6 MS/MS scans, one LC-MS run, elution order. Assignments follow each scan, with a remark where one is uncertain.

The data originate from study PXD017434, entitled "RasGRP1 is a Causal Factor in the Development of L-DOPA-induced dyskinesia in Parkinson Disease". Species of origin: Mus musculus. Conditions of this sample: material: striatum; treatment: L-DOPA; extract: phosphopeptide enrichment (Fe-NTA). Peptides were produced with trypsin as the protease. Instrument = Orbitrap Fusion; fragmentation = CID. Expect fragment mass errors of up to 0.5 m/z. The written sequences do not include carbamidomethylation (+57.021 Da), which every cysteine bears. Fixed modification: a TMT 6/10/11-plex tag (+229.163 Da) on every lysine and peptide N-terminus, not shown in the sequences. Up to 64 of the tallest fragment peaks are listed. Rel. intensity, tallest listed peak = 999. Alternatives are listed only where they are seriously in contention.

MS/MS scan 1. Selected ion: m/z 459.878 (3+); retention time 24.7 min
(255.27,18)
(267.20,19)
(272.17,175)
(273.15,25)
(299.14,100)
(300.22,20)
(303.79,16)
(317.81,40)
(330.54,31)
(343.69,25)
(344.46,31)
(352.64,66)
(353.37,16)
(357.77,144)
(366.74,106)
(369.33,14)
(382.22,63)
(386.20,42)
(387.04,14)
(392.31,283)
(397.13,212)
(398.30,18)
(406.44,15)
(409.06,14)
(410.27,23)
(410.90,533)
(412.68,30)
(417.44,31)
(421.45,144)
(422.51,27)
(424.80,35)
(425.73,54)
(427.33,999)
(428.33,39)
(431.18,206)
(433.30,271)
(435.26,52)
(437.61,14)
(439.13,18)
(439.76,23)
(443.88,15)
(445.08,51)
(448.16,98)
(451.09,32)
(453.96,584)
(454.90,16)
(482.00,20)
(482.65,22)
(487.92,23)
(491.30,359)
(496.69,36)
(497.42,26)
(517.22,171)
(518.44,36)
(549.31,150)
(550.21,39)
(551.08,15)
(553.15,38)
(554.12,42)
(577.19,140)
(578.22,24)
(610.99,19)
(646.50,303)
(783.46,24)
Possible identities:
* S[Phospho]PTHEMNPR (98%)
Protein's organism: Mus musculus
What each peak is:
272.17,y(2)
386.20,y(3)
517.22,y(4)
783.46,y(6)
392.31,y(6)++
491.30,y(8)++
397.13,b(1)
366.74,b(4)++
431.18,b(5)++
496.69,b(6)++
577.19,b(3)-H2O
317.81,b(4)-H3PO4++
357.77,b(4)-H2O++
382.22,b(5)-H3PO4++
448.16,b(6)-H3PO4++
427.33,precursor-H3PO4+++
453.96,precursor-H2O+++
387.04,y(3) M+1
398.30,b(1) M+1
578.22,b(3)-H2O M+1

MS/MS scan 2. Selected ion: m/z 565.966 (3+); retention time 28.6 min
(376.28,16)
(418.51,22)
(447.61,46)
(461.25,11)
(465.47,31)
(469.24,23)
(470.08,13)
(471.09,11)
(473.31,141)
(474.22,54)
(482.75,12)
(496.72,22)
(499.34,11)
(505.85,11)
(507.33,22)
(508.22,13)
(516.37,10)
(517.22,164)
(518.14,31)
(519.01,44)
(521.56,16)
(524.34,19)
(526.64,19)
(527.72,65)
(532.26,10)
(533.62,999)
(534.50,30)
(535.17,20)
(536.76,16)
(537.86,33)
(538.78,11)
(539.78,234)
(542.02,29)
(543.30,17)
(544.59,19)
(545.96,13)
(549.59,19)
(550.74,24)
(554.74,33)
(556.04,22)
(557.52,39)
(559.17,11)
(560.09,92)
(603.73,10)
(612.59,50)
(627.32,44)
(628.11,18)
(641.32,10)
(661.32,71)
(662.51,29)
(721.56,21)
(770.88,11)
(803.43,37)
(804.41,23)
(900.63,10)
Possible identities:
* SGSAEAAPRS[Phospho]PK (99%)
Protein's organism: Mus musculus
What each peak is:
473.31,y(2)
661.32,b(5)
803.43,b(7)
469.24,y(7)-H3PO4++
533.62,precursor-H3PO4+++
560.09,precursor-H2O+++
474.22,y(2) M+1
662.51,b(5) M+1
804.41,b(7) M+1

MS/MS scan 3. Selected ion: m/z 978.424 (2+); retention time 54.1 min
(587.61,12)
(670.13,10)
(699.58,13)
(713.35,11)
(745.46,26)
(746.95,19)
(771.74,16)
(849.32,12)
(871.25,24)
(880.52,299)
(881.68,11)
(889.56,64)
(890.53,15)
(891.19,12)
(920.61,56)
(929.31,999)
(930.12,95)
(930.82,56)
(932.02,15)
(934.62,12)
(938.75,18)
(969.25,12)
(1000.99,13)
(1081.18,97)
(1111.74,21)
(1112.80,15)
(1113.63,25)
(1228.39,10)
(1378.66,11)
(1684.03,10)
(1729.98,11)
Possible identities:
* KGS[Phospho]S[Phospho]EESVDEDR (80%)
What each peak is:
713.35,b(3)-H3PO4
880.52,b(4)-H3PO4
929.31,precursor-H3PO4++
881.68,b(4)-H3PO4 M+1

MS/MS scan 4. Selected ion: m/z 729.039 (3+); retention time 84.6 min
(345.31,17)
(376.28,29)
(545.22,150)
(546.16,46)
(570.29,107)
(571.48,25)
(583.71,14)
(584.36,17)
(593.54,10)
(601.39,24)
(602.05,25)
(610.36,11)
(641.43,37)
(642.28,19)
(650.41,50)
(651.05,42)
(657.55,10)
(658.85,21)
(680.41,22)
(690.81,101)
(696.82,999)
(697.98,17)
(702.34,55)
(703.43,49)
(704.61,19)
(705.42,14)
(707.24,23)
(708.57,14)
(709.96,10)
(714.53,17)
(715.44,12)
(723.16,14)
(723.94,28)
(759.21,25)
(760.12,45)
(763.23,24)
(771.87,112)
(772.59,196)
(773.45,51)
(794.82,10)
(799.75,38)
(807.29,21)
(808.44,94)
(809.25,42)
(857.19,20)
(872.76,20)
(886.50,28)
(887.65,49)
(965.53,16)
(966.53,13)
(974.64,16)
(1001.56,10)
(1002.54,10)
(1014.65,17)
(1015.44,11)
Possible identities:
* DMS[Phospho]PSKDNMAPPK (98%)
Protein's organism: Mus musculus
What each peak is:
376.28,y(1)
570.29,y(3)
641.43,y(4)
886.50,y(6)
1001.56,y(7)
771.87,y(10)++
650.41,b(7)++
707.24,b(8)++
545.22,b(3)-H3PO4
601.39,b(7)-H3PO4++
696.82,precursor-H3PO4+++
546.16,b(3)-H3PO4 M+1
571.48,y(3) M+1

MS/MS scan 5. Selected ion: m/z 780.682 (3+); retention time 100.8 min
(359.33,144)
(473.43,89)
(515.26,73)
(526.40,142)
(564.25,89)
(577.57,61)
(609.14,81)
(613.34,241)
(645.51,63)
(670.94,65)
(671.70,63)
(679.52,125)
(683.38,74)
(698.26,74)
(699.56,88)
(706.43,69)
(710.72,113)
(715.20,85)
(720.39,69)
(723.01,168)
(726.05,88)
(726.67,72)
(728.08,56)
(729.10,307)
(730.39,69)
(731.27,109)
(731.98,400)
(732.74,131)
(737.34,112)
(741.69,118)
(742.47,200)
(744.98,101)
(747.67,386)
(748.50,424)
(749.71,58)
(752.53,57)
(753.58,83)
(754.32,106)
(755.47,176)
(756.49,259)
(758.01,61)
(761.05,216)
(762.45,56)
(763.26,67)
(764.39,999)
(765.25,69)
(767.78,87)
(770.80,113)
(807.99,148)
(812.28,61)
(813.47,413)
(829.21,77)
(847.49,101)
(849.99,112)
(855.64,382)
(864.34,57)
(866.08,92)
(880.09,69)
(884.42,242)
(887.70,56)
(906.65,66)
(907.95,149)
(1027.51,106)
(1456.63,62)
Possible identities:
* QSS[Phospho]VTSQSQDVASLSS[Phospho]PSR (35%)
* QSSVTS[Phospho]QSQDVASLSS[Phospho]PSR (15%)
* QSSVT[Phospho]SQSQDVASLSS[Phospho]PSR (15%)
* QS[Phospho]SVTSQSQDVASLSS[Phospho]PSR (10%)
What each peak is, assuming the first:
359.33,y(3)
526.40,y(4)
613.34,y(5)
813.47,y(7)
884.42,y(8)
1027.51,b(7)
679.52,b(10)++
1456.63,b(11)
729.10,b(11)++
764.39,b(12)++
807.99,b(13)++
907.95,b(15)++
515.26,y(5)-H3PO4
755.47,b(12)-H2O++
855.64,b(14)-H2O++
748.50,precursor-H3PO4+++

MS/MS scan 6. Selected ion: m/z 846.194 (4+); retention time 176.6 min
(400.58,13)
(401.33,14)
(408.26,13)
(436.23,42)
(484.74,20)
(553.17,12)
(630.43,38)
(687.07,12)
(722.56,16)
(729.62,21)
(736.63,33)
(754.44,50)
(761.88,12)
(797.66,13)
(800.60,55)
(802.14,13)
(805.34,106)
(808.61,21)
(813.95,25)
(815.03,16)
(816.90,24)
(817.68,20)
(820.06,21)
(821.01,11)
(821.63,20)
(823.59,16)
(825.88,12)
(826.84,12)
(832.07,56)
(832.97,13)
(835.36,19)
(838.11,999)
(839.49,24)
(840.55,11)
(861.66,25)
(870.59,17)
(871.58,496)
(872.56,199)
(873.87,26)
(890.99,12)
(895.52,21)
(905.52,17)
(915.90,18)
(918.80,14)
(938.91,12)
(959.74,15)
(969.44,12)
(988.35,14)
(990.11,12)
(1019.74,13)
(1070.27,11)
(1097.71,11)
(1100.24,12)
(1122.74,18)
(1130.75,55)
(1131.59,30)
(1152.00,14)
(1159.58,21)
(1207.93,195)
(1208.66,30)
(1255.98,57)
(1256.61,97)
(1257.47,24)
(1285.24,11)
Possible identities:
* LSLWAAPPGPPLSGGLS[Phospho]PDSKPGGAPSSSR (55%)
* LSLWAAPPGPPLSGGLSPDSKPGGAPS[Phospho]SSR (10%)
* LSLWAAPPGPPLSGGLSPDSKPGGAPSS[Phospho]SR (10%)
* LSLWAAPPGPPLSGGLSPDSKPGGAPSSS[Phospho]R (10%)
Protein's organism: Mus musculus
What each peak is, assuming the first:
436.23,y(4)
630.43,y(11)++
736.63,y(13)++
820.06,y(14)++
1130.75,y(21)++
1207.93,y(23)++
1256.61,y(24)++
838.11,y(24)+++
861.66,y(25)+++
729.62,b(4)
800.60,b(5)
871.58,b(6)
805.34,y(24)-H3PO4+++ or y(23)+++